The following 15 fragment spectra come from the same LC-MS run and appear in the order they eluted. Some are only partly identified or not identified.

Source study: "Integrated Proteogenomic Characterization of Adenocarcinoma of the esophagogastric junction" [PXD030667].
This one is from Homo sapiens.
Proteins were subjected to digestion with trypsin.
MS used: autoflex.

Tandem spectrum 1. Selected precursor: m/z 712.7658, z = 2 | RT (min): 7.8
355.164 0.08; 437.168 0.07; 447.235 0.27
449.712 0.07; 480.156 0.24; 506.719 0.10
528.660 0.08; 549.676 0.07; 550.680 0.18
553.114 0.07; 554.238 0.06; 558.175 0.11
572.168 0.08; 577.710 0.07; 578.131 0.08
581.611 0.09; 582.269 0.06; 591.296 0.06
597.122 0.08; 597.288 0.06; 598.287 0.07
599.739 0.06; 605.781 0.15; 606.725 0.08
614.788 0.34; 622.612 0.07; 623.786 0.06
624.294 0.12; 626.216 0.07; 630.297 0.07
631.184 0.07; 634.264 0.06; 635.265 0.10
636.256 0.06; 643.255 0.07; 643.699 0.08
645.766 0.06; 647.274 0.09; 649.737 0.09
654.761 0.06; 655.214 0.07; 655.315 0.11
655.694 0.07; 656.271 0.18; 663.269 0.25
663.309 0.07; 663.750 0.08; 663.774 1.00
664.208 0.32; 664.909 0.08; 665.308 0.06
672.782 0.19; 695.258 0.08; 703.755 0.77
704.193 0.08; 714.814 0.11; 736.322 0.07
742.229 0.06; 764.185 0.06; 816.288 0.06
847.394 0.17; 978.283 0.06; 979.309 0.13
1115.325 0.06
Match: S(ph)RSS(ph)PSTDHYK
Confidence: tentative, 50%
Close rivals: SRS(ph)S(ph)PSTDHYK (doubtful, 30%); S(ph)RS(ph)SPSTDHYK (doubtful, 10%)
Fragment assignments (first sequence):
  447.235 y3 +HYK
  663.309 y5 +TD
  847.394 y7 +PS
  578.131 b4
  978.283 b8
  558.175 b9++ +H
  480.156 b4-H3PO4
  549.676 b9-NH3++
  631.184 b10-NH3++
  663.774 precursor-H3PO4++
  703.755 precursor-H2O++

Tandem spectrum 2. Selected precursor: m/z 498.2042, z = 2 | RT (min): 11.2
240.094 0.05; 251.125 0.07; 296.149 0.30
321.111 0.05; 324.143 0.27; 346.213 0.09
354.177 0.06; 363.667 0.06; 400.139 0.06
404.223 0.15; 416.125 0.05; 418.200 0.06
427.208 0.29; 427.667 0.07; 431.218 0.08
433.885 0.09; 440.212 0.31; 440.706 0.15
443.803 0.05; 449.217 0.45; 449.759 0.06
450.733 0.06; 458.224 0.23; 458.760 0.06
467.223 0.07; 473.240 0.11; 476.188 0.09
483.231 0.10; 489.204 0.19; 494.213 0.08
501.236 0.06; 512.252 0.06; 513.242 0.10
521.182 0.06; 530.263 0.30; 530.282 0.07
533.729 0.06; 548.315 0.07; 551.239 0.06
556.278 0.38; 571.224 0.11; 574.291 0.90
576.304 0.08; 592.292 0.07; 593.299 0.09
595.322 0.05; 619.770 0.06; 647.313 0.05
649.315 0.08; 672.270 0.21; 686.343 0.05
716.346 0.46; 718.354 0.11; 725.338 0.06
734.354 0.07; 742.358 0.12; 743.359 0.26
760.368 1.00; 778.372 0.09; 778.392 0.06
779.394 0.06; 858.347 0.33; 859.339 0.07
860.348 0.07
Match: HWTS(ph)TQR
Confidence: fairly confident, 95%
Calculated monoisotopic mass: 994.4022 Da; Stretches of unproven order: T5-R7
Fragment assignments:
  404.223 y3 +TQR
  571.224 y4 +S(ph)
  672.270 y5 +T
  858.347 y6 +W
  324.143 b2 +HW
  473.240 y4-H3PO4
  574.291 y5-H3PO4
  760.368 y6-H3PO4
  494.213 b4-H3PO4
  296.149 a2
  449.217 precursor-H3PO4++
  489.204 precursor-H2O++

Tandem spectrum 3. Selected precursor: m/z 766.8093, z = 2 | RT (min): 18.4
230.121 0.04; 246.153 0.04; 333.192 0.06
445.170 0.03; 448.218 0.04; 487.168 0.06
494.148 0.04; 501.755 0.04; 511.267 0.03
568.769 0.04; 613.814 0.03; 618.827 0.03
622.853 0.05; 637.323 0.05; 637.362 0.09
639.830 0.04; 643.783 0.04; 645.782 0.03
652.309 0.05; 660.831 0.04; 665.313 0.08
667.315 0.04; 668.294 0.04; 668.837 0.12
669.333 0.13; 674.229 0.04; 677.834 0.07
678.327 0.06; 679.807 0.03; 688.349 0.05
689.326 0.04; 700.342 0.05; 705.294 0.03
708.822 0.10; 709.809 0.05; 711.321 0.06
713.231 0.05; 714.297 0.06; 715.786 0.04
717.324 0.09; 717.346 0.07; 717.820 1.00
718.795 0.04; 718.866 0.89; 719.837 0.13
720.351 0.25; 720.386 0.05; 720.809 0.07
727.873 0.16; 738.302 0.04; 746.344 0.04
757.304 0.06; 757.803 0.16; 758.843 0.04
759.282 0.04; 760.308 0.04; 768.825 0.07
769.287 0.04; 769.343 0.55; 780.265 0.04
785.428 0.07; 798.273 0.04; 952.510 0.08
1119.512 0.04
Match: GGPSPLKS(ph)NS(ph)DSAR
Confidence: leaning, 80%
Fragment assignments:
  246.153 y2 +AR
  333.192 y3 +S
  448.218 y4 +D
  738.302 y13++
  637.362 b7
  798.273 y7-H3PO4
  568.769 y10-H3PO4++
  717.820 precursor-H3PO4++
  757.803 precursor-H2O++

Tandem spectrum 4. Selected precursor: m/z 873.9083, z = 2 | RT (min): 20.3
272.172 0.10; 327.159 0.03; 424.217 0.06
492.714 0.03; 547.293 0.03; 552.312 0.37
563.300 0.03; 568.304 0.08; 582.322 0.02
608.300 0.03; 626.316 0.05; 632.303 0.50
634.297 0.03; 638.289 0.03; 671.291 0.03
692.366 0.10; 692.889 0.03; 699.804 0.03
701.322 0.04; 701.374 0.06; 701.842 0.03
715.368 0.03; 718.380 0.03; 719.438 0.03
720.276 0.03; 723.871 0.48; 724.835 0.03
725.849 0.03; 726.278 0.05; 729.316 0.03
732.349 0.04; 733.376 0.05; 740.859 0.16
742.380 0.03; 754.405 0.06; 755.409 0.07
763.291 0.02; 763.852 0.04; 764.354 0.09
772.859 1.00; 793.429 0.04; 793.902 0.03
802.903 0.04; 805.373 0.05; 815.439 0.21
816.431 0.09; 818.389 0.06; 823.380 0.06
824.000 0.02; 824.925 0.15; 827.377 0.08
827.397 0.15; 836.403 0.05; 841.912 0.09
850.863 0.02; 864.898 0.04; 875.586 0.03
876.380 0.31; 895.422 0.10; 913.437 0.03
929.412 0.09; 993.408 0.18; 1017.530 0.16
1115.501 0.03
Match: TTPPTQKPPS(ph)PPM(ox)SGK
Confidence: fairly confident, 90%
Calculated monoisotopic mass: 1745.8059 Da; Stretches of unproven order: P3-Q6, P8-S10, P11-K16
Fragment assignments:
  632.303 y6
  993.408 y9 +PPS(ph)
  772.859 y14++
  823.380 y15++ +T
  626.316 b6
  754.405 b7 +K
  1115.501 b10 +PPS(ph)
  568.304 y6-CH4SO
  701.322 y7-H3PO4
  895.422 y9-H3PO4
  929.412 y9-CH4SO
  723.871 y14-H3PO4++
  740.859 y14-CH4SO++
  763.852 y14-H2O++
  764.354 y14-NH3++
  608.300 b6-H2O
  1017.530 b10-H3PO4
  824.925 precursor-H3PO4++
  841.912 precursor-CH4SO++
  864.898 precursor-H2O++
  424.217 internal PPTQ
  552.312 internal PPTQK

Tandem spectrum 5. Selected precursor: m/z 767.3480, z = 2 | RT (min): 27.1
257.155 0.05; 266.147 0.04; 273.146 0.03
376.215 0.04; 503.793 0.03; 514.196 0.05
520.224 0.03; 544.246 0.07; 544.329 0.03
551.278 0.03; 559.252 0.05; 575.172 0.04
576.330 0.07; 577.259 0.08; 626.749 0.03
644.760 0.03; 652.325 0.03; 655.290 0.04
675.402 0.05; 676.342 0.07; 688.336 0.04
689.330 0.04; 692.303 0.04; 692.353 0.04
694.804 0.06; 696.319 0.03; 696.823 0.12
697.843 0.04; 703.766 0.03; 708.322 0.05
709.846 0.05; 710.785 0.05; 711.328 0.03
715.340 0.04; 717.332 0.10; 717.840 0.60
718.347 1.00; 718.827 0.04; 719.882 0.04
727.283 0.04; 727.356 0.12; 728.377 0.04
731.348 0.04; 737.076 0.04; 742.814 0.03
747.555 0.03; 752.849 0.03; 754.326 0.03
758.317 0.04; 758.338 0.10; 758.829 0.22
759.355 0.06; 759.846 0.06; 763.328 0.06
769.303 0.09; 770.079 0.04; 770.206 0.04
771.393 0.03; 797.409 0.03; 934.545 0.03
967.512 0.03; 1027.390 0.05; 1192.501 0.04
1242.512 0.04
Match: NRES(ph)YEVSLTQK
Confidence: fairly confident, 85%
Calculated monoisotopic mass: 1532.6872 Da; Stretches of unproven order: N1-S4, Y5-E6, S8-L9, T10-K12
Fragment assignments:
  376.215 y3 +TQK
  576.330 y5 +SL
  675.402 y6 +V
  967.512 y8 +YE
  559.252 y9-NH3++
  1027.390 b8-H2O
  514.196 b8-H2O++
  1242.512 b10-NH3
  758.338 precursor-H2O++
  758.829 precursor-NH3++

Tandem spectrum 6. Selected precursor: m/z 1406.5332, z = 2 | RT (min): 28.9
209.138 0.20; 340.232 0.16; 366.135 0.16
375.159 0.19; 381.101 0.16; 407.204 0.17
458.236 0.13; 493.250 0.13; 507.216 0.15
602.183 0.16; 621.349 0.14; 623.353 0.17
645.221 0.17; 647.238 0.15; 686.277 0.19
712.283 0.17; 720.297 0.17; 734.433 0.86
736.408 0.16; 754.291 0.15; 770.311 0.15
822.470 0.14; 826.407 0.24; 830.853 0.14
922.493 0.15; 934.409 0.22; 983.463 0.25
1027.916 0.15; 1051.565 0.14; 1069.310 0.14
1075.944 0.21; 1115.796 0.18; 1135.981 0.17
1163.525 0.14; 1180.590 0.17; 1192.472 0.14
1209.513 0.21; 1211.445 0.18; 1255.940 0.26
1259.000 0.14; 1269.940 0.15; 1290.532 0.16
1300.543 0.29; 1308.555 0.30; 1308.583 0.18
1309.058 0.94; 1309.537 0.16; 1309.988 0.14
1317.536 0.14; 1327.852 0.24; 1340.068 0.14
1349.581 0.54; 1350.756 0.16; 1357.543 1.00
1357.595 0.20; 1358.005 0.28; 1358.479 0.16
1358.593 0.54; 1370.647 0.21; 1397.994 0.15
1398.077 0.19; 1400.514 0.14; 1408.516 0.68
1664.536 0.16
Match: KQQHVISTEEGDMMETNS(ph)T(ph)DDEK
Confidence: tentative, 40%
Close rivals: KQQHVISTEEGDMMET(ph)NS(ph)TDDEK (doubtful, 25%); KQQHVISTEEGDMMET(ph)NST(ph)DDEK (doubtful, 20%)
Fragment assignments (first sequence):
  1069.310 y8
  621.349 b5
  734.433 b6 +I
  922.493 b8 +ST
  1051.565 b9 +E
  1180.590 b10 +E
  1211.445 b20++
  1269.940 y21-NH3++
  1357.543 precursor-H3PO4++

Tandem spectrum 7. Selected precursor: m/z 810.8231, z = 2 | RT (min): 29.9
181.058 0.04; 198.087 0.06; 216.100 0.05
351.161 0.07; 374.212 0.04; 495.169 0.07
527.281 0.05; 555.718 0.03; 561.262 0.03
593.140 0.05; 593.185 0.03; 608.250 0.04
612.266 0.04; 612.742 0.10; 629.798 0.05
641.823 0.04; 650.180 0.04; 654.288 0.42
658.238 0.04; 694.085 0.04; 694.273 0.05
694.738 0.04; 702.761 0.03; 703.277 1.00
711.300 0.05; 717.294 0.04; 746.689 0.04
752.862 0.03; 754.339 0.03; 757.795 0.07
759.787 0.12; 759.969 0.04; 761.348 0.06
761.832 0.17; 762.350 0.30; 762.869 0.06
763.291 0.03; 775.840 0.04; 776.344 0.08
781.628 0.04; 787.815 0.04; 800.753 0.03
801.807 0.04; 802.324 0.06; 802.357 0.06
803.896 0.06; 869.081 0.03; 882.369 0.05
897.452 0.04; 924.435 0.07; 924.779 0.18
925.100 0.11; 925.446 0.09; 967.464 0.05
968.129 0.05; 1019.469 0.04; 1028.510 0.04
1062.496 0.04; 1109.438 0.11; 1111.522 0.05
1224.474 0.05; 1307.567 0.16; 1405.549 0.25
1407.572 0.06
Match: SQPSETERLT(ph)DDY
Confidence: leaning, 75%
Close rivals: SQPSET(ph)ERLTDDY (doubtful, 10%); SQPS(ph)ETERLTDDY (doubtful, 5%)
Fragment assignments (first sequence):
  593.140 y4
  1405.549 y11
  703.277 y11++
  216.100 b2 +SQ
  1028.510 b9
  495.169 y4-H3PO4
  608.250 y5-H3PO4
  1307.567 y11-H3PO4
  654.288 y11-H3PO4++
  694.273 y11-H2O++
  198.087 b2-H2O
  612.266 b6-H2O
  1111.522 b10-H3PO4
  761.832 precursor-H3PO4++
  801.807 precursor-H2O++
  802.324 precursor-NH3++

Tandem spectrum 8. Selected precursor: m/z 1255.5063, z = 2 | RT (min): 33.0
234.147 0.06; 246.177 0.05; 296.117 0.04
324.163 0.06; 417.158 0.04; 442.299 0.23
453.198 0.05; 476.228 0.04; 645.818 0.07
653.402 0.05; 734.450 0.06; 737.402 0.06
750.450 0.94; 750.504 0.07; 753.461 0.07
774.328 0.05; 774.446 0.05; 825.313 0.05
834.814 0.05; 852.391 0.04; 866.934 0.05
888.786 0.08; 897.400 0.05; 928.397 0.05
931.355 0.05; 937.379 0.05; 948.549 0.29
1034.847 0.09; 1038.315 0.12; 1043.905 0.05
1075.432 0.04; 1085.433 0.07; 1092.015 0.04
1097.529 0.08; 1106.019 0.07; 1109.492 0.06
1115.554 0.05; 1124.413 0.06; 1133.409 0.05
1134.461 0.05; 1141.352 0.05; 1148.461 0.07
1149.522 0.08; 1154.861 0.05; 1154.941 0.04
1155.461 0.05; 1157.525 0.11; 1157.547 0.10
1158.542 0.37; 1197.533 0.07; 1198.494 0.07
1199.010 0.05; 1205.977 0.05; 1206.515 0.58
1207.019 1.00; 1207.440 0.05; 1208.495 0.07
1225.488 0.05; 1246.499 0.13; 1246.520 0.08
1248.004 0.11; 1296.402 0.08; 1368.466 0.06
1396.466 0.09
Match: S(ph)NSQSDSHDEEVS(ph)PTPPNPVVK
Confidence: leaning, 75%
Close rivals: SNSQSDS(ph)HDEEVS(ph)PTPPNPVVK (doubtful, 10%)
Fragment assignments (first sequence):
  246.177 y2 +VK
  442.299 y4 +PV
  653.402 y6 +PN
  750.450 y7 +P
  948.549 y9 +PT
  1115.554 y10 +S(ph)
  1038.315 b9
  1296.402 b11 +EE
  1034.847 b18++
  1097.529 y10-H2O
  897.400 y16-H2O++
  825.313 b8-H3PO4
  1124.413 b20-NH3++
  1206.515 precursor-H3PO4++
  1246.499 precursor-H2O++
  1207.019 precursor-H3PO4++ 13C

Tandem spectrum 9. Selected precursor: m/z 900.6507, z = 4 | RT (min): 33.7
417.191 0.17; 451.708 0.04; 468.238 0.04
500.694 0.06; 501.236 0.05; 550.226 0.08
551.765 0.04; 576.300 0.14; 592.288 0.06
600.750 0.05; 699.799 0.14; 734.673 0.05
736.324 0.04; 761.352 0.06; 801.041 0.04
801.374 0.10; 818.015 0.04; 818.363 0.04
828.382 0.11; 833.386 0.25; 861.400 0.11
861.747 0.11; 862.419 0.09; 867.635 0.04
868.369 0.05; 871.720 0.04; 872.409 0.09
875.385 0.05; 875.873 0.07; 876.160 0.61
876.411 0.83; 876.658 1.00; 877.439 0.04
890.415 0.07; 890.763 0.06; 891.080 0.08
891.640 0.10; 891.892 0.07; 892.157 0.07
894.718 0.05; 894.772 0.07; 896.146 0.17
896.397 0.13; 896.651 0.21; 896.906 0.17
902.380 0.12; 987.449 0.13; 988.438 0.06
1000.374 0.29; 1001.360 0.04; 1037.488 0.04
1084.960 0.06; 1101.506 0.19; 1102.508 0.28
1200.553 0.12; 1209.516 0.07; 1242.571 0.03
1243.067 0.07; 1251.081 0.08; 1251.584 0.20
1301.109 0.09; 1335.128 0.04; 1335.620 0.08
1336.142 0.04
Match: YRPENTPEPVSTSVSHYGAEPTTVS(ph)PC(cam)PSSSAK
Confidence: fairly confident, 90%
Calculated monoisotopic mass: 3598.5923 Da; Stretches of unproven order: Y1-T6, P7-E8, P9-V10, S11-E20, P21-T22, P28-K33
Fragment assignments:
  576.300 y6
  736.324 y7 +C(cam)
  833.386 y8 +P
  417.191 y8++
  1000.374 y9 +S(ph)
  500.694 y9++
  550.226 y10++ +V
  600.750 y11++ +T
  699.799 y13++ +PT
  871.720 y25+++
  761.352 b6
  987.449 b8 +PE
  592.288 b10++ +PV
  1101.506 b20++
  734.673 b20+++
  1200.553 b22++ +PT
  1251.081 b23++ +T
  451.708 y9-H3PO4++
  501.236 y10-H3PO4++
  1102.508 y11-H3PO4
  551.765 y11-H3PO4++
  1242.571 b23-NH3++
  1335.128 b25-H3PO4++
  876.160 precursor-H3PO4++++
  896.146 precursor-H2O++++
  896.397 precursor-NH3++++
  876.411 precursor-H3PO4++++ 13C
  876.658 precursor-H3PO4++++ 13C2
  896.651 precursor-NH3++++ 13C
  896.906 precursor-NH3++++ 13C2
  1243.067 b23-NH3++ 13C
  1251.584 b23++ 13C
  1335.620 b25-H3PO4++ 13C

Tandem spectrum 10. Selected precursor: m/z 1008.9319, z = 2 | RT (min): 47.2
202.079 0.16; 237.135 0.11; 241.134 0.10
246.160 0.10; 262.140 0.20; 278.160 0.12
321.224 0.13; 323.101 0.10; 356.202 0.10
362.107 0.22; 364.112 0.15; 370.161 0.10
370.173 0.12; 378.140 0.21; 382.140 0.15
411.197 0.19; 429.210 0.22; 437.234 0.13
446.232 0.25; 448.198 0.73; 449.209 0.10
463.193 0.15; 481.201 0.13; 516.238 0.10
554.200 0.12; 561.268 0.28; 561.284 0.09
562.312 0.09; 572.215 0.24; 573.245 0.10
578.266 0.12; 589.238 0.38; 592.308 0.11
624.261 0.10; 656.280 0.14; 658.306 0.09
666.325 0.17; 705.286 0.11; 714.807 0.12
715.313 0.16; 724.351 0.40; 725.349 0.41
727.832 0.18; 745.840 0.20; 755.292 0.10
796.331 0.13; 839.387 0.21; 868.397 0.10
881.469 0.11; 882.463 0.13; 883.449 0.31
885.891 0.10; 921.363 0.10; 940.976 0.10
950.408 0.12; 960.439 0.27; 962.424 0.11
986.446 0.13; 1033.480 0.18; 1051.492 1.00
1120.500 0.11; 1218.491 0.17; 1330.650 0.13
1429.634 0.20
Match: VQSNC(cam)PLS(ph)PTEYLGEDK
Confidence: confident, 99%
Calculated monoisotopic mass: 2015.8547 Da; Stretches of unproven order: V1-N4, P6-L7, P9-E11, G14-E15, D16-K17
Fragment assignments:
  262.140 y2 +DK
  448.198 y4 +GE
  561.284 y5 +L
  724.351 y6 +Y
  1051.492 y9 +PTE
  1218.491 y10 +S(ph)
  714.807 y12++ +PL
  429.210 b4
  589.238 b5 +C(cam)
  1033.480 y9-H2O
  1120.500 y10-H3PO4
  1330.650 y12-H3PO4
  745.840 y13-H3PO4++
  950.408 y16-H2O++
  411.197 b4-H2O
  572.215 b5-NH3
  868.397 b8-H3PO4
  378.140 internal PLS(ph)
  705.286 internal PLS(ph)PTE
  715.313 y12++ 13C

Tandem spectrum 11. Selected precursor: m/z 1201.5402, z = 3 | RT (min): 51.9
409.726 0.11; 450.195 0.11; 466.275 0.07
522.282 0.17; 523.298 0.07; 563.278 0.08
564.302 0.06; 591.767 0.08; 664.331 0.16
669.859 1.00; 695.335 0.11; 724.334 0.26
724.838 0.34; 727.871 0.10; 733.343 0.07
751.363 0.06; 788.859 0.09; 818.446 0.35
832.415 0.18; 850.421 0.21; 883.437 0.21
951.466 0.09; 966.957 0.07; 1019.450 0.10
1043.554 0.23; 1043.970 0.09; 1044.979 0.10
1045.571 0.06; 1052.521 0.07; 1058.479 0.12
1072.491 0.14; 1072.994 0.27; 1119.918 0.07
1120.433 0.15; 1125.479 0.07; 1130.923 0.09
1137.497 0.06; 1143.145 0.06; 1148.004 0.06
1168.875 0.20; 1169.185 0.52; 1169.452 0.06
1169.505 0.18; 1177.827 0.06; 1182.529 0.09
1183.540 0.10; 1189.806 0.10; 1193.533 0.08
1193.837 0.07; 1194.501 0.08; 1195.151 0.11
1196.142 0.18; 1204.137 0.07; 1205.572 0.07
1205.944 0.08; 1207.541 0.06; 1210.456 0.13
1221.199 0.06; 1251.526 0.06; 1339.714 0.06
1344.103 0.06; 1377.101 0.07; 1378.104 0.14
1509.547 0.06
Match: SSFQITSVTTDYEGPGS(ph)PGASDPPTPQPPTGPPPR
Confidence: fairly confident, 85%
Calculated monoisotopic mass: 3601.6250 Da; Stretches of unproven order: S1-Q4, D11-E13, P15-G16, P18-D22, P23-T25, P26-Q27, P28-T30, P32-R35
Fragment assignments:
  466.275 y4
  523.298 y5 +G
  818.446 y8 +PPT
  409.726 y8++
  1043.554 y10 +PQ
  522.282 y10++
  669.859 y13++ +PPT
  883.437 y18++
  966.957 y19++ +S(ph)
  1043.970 y21++ +PG
  1072.491 y22++ +G
  1377.101 y27++
  450.195 b4
  563.278 b5 +I
  664.331 b6 +T
  751.363 b7 +S
  850.421 b8 +V
  951.466 b9 +T
  1052.521 b10 +T
  564.302 y11-NH3++
  733.343 b7-H2O
  832.415 b8-H2O
  1168.875 precursor-H3PO4+++
  1072.994 y22++ 13C

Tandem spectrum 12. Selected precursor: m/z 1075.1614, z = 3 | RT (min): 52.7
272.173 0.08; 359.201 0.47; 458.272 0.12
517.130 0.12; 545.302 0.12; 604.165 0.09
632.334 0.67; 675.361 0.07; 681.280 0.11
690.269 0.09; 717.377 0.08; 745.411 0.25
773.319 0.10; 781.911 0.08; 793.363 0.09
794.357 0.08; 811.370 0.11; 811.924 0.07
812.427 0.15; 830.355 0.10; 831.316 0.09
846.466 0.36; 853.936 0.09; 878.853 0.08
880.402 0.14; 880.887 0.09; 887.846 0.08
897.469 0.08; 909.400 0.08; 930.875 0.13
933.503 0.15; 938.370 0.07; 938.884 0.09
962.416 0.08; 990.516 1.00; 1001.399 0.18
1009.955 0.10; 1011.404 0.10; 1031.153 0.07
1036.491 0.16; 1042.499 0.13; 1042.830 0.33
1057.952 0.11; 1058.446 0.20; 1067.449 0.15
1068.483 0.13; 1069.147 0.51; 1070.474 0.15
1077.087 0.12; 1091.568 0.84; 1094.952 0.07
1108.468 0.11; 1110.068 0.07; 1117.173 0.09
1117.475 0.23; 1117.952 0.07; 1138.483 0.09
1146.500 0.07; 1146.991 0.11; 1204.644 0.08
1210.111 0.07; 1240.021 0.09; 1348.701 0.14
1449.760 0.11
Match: SS(ph)FDSTTAESHSLSGSLTGSLTGSTLSSVSPR
Confidence: tentative, 50%
Close rivals: S(ph)SFDSTTAESHSLSGSLTGSLTGSTLSSVSPR (doubtful, 35%); SSFDS(ph)TTAESHSLSGSLTGSLTGSTLSSVSPR (doubtful, 10%)
Fragment assignments (first sequence):
  272.173 y2 +PR
  359.201 y3 +S
  458.272 y4 +V
  545.302 y5 +S
  632.334 y6 +S
  745.411 y7 +L
  846.466 y8 +T
  933.503 y9 +S
  990.516 y10 +G
  1091.568 y11 +T
  1204.644 y12 +L
  1348.701 y14 +GS
  1449.760 y15 +T
  781.911 y16++ +L
  853.936 y18++ +GS
  897.469 y19++ +S
  517.130 b4
  604.165 b5 +S
  831.316 b16++
  887.846 b17++ +L
  938.370 b18++ +T
  1117.475 b22++
  1240.021 b25++ +GST
  878.853 b17-H2O++
  1001.399 b20-H2O++
  1057.952 b21-H2O++
  1068.483 b22-H3PO4++
  1108.468 b22-H2O++
  1042.499 precursor-H3PO4+++
  1069.147 precursor-H2O+++
  1042.830 precursor-H3PO4+++ 13C
  1058.446 b21-H2O++ 13C

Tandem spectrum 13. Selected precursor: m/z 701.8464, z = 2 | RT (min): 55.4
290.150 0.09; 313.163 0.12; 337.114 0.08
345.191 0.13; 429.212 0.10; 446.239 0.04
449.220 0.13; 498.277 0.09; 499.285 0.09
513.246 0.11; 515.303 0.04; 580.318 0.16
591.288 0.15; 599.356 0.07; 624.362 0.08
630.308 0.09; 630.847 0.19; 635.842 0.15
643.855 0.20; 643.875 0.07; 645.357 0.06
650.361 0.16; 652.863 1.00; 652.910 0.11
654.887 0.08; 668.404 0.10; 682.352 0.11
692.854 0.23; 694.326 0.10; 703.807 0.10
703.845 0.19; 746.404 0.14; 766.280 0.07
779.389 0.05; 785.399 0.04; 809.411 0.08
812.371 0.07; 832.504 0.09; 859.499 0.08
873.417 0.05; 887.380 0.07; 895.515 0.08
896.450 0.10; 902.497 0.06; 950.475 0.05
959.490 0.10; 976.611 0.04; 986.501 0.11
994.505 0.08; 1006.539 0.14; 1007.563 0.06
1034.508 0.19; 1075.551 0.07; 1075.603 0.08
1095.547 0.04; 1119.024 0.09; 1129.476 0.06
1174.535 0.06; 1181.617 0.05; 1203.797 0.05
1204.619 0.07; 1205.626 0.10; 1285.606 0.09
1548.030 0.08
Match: KTS(ph)FLTELIDR
Confidence: tentative, 60%
Close rivals: KT(ph)SFLTELIDR (doubtful, 35%)
Fragment assignments (first sequence):
  290.150 y2 +DR
  645.357 y5 +ELI
  746.404 y6 +T
  859.499 y7 +L
  1006.539 y8 +F
  887.380 b7
  499.285 y4-NH3
  446.239 b4-H3PO4
  902.497 b8-H3PO4
  1095.547 b9-H2O
  652.863 precursor-H3PO4++
  692.854 precursor-H2O++

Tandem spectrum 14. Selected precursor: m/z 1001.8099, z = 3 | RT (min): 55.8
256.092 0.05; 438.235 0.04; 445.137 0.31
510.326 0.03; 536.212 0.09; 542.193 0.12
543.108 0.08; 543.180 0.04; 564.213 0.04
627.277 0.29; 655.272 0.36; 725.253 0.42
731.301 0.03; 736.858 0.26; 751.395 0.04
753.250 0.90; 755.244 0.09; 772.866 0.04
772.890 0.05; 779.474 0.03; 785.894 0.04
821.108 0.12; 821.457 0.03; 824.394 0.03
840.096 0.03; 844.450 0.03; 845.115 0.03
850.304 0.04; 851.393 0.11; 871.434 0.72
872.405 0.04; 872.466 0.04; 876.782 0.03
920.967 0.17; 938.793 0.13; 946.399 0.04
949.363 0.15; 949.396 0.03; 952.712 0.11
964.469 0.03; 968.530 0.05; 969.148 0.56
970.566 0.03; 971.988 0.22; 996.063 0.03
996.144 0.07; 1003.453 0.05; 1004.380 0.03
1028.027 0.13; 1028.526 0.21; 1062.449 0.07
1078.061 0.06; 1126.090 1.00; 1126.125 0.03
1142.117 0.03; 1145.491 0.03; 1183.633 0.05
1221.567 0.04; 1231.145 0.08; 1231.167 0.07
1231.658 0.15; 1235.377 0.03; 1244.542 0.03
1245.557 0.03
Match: (ac)-M(ox)EGS(ph)PIPVLTVPTAPYEDQRPAGGGGLR
Confidence: fairly confident, 90%
Calculated monoisotopic mass: 3002.4209 Da; Stretches of unproven order: E2-S4, P5-I6, P12-A14, P15-D18, Q19-R28
Fragment assignments:
  968.530 y10
  736.858 y14++
  871.434 y17++ +PTA
  920.967 y18++ +V
  1028.027 y20++ +LT
  1126.090 y22++ +PV
  1231.167 y24++ +PI
  938.793 y27+++ +EGS(ph)
  543.108 b4
  753.250 b6 +PI
  850.304 b7 +P
  949.363 b8 +V
  1062.449 b9 +L
  445.137 b4-H3PO4
  542.193 b5-H3PO4
  655.272 b6-H3PO4
  851.393 b8-H3PO4
  964.469 b9-H3PO4
  1145.491 b10-H2O
  1244.542 b11-H2O
  725.253 a6
  969.148 precursor-H3PO4+++
  996.144 precursor-NH3+++
  510.326 internal PVLTV
  1028.526 y20++ 13C
  1231.658 y24++ 13C

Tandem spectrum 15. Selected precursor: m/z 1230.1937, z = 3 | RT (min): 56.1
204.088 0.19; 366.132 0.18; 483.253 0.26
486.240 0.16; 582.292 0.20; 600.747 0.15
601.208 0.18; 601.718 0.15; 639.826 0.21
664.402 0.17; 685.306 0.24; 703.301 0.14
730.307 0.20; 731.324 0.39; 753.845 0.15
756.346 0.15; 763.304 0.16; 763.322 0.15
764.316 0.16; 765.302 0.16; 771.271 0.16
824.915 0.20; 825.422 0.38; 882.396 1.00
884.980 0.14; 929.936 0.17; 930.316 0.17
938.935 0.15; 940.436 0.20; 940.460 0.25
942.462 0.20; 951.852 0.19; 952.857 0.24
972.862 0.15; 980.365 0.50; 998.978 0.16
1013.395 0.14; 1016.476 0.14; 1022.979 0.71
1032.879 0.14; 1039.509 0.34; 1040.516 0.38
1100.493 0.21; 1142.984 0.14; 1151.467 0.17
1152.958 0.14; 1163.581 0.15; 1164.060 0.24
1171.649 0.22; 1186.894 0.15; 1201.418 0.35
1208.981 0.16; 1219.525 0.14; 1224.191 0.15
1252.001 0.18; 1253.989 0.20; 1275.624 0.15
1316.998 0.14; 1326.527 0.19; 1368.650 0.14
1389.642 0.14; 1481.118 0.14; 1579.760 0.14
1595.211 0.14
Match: SQAPVC(cam)SPLVFSDPLMGPASASSSNPSSS(ph)PDDDSSK
Confidence: leaning, 75%
Close rivals: SQAPVC(cam)SPLVFSDPLMGPASASSSNPSS(ph)SPDDDSSK (doubtful, 10%)
Fragment assignments (first sequence):
  763.304 y7
  930.316 y8 +S(ph)
  1201.418 y11 +PSS
  601.208 y11++
  951.852 y19++
  980.365 y20++ +G
  1252.001 y25++
  483.253 b5
  730.307 b7 +C(cam)S
  940.460 b9 +PL
  1039.509 b10 +V
  1316.998 y26-NH3++
  1224.191 precursor-H2O+++
  1040.516 b10 13C